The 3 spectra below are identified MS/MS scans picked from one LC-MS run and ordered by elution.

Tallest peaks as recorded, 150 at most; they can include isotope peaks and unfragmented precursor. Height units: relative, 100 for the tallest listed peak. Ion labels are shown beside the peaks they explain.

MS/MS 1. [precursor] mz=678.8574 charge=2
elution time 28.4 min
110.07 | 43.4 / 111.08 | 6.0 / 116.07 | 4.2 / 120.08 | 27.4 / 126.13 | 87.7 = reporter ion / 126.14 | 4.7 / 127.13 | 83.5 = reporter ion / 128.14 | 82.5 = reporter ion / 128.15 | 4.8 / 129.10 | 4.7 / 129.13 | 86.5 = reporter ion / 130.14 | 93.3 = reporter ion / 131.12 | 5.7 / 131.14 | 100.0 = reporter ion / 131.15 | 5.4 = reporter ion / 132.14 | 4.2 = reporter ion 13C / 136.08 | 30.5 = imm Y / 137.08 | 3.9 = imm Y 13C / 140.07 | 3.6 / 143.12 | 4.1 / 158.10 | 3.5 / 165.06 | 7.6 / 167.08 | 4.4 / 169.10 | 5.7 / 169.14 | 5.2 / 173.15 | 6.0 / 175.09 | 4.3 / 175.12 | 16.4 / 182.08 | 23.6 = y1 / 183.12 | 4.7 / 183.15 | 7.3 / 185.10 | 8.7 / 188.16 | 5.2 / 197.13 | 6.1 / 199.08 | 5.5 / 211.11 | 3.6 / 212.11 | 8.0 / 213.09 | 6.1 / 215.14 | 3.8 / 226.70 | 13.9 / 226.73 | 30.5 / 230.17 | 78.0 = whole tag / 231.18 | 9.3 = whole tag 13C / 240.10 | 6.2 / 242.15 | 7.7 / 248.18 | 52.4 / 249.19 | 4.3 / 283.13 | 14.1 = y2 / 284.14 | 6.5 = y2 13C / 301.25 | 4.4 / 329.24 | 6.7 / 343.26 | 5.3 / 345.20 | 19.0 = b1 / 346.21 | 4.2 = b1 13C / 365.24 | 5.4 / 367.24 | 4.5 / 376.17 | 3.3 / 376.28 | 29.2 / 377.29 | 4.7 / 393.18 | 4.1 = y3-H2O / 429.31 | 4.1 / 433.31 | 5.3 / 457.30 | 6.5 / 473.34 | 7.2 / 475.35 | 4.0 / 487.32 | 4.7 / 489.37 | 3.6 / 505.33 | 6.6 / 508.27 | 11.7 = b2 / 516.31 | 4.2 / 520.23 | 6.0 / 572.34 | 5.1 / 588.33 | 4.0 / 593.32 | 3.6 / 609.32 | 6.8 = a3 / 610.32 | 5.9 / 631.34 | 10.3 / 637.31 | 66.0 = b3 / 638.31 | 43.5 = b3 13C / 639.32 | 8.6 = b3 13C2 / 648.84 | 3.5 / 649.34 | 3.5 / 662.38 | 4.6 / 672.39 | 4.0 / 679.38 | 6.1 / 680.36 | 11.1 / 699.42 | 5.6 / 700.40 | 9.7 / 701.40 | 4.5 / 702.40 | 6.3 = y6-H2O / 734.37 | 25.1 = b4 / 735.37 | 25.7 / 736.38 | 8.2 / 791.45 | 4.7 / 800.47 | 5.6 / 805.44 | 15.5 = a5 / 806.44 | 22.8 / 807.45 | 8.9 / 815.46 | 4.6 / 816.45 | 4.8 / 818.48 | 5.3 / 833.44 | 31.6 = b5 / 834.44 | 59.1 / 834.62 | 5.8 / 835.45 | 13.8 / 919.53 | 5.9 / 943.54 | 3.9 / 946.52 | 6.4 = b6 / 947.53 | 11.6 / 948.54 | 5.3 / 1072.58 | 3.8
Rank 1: [TMT6plex]-DYEPVIQTY
Conf.: 99%

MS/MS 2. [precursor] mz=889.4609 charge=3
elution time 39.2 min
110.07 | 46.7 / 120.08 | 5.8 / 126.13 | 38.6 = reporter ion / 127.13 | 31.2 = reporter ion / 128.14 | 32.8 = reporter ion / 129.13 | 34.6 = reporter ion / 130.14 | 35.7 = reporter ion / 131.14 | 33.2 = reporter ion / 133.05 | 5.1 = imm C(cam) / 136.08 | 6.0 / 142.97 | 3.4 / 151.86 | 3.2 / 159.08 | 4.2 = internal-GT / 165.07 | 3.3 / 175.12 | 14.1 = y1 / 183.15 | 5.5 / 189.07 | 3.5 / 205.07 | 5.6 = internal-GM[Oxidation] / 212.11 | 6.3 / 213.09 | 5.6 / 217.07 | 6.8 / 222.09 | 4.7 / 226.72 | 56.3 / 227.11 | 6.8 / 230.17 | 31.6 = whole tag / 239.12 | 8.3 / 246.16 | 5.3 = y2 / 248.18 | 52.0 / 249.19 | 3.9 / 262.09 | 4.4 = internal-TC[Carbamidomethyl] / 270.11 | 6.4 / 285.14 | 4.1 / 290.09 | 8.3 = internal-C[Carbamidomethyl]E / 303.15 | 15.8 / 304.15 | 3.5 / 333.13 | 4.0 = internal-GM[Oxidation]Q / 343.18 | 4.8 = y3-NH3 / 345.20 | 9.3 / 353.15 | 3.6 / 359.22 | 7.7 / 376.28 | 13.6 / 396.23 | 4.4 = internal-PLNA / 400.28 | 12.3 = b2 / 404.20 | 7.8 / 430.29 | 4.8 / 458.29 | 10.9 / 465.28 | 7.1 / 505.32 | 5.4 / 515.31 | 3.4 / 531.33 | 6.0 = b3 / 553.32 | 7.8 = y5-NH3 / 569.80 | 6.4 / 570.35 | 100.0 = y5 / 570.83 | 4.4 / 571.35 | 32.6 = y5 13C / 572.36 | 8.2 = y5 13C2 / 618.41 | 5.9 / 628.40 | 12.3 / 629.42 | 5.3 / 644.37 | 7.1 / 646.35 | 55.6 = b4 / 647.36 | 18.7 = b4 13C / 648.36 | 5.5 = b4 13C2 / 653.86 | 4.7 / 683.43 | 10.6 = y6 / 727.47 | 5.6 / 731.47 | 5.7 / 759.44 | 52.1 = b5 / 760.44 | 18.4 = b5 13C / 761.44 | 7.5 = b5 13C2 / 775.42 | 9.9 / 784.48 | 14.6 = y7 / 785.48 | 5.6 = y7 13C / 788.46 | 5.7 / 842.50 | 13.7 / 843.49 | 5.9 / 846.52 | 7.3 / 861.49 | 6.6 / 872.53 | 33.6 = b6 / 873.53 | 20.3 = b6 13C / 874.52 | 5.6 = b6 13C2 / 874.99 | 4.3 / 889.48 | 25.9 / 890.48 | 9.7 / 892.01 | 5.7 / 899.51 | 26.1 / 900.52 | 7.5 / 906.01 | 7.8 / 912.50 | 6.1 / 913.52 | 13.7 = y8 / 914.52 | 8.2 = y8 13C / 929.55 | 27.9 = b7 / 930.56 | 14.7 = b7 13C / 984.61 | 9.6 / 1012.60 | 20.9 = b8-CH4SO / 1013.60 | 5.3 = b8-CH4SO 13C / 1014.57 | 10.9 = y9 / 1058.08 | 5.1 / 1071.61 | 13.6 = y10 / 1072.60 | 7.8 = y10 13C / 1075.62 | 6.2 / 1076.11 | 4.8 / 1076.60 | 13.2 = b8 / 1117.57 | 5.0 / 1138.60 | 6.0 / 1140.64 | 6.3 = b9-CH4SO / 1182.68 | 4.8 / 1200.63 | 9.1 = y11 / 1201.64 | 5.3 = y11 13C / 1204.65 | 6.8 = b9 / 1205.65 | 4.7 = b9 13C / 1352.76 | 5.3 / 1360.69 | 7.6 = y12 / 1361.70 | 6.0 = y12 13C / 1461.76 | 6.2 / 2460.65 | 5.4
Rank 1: [TMT6plex]-AVMDLLGM[Oxidation]QTC[Carbamidomethyl]EGTETIPLNAR isolated at M+1
Conf.: 99%

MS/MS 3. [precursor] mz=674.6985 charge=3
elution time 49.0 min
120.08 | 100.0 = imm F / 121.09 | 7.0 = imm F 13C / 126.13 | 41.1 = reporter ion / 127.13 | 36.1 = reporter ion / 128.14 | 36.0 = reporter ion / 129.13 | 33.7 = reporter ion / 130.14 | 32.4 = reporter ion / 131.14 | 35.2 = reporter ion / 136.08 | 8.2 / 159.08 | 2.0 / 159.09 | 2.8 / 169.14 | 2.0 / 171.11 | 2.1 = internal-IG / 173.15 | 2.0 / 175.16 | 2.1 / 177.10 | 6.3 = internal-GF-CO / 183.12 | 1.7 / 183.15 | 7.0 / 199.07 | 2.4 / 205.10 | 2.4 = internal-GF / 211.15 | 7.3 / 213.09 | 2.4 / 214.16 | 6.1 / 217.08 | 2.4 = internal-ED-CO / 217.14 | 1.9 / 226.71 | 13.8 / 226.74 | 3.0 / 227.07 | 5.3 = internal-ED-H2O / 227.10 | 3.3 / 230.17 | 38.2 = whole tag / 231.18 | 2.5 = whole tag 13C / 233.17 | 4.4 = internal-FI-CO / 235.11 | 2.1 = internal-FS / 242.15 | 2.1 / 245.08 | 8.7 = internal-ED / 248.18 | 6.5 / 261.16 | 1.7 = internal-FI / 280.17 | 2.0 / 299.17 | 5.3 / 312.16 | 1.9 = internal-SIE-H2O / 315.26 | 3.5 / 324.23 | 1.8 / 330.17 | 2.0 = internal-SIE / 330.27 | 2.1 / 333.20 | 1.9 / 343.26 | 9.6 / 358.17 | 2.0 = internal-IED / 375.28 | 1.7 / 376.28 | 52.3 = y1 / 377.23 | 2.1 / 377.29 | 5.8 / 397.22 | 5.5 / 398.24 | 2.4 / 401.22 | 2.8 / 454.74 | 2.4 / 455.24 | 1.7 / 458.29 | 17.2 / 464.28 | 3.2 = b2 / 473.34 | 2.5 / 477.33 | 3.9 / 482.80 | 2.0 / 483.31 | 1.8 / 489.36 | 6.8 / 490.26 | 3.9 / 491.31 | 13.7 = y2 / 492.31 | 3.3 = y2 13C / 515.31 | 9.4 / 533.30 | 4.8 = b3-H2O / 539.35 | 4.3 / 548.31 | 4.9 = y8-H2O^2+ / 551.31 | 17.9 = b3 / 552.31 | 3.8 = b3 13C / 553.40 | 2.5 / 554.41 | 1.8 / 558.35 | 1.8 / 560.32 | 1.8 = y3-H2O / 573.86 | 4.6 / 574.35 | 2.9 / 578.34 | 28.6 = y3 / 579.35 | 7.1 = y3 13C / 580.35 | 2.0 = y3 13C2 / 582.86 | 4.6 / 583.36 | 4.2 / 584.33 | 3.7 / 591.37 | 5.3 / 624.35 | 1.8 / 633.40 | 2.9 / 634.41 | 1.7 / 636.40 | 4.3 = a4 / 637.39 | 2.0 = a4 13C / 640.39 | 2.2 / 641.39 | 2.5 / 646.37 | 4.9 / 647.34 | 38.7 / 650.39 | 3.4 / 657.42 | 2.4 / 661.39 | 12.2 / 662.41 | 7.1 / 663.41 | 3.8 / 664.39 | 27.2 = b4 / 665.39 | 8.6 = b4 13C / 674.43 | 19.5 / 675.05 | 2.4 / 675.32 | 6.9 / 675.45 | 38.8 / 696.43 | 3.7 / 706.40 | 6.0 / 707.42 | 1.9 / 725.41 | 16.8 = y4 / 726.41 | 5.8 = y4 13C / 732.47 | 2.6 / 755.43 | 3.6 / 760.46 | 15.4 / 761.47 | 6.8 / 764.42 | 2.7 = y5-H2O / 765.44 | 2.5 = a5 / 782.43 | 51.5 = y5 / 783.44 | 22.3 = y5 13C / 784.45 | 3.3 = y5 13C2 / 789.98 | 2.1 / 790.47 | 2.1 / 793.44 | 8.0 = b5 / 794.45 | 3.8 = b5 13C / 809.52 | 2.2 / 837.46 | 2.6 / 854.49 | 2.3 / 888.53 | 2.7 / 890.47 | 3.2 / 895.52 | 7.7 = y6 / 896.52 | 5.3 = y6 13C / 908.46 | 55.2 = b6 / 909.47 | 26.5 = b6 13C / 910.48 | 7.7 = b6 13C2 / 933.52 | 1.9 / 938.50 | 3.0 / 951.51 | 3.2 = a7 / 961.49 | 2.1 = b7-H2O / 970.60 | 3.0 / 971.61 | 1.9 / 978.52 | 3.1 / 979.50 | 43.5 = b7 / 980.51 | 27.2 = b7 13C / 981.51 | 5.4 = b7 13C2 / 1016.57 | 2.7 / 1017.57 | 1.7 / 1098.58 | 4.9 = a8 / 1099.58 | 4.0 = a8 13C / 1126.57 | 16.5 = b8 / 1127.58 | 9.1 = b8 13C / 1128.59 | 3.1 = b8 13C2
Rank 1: [TMT6plex]-FSSIEDAFIGFSDK[TMT6plex] isolated at M+1
Conf.: 99%

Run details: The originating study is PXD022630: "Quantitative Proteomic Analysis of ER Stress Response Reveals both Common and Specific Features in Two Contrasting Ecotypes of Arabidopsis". The sample derives from Arabidopsis thaliana. Recorded for this sample: material: whole seedlings. Proteolytic enzyme: trypsin. Fragmentation was carried out by HCD, with Q Exactive as the instrument.